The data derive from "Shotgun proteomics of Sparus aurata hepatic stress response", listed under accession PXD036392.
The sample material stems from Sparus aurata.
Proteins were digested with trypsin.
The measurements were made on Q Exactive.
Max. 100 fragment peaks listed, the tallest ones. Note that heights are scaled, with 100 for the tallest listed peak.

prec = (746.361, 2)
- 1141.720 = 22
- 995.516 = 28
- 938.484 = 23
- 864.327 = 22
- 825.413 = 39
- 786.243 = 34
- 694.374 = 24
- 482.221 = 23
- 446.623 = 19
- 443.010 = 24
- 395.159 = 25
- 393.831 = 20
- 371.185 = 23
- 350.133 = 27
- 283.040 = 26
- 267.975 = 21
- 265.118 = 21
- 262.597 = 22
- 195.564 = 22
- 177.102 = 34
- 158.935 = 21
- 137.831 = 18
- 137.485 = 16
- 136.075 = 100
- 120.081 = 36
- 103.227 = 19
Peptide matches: {"GFYEGIMLVDGYK": "90%"}
Modifications: none; Elemental formula: C70H102N14O20S; Matched intensity: 44%; Cleavages seen: 4 of 12; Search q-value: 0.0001; Protein: Leucine--tRNA ligase, cytoplasmic (LARS1, A0A671UWT6); Position in protein: 481-493; Precursor neutral mass: 1490.707 Da
Ion assignments: 120.081: imm(F), 136.075: imm(Y), 177.102: a2, 350.133: int. YEG, 482.221: y4, 694.374: y6, 825.413: y7, 995.516: y9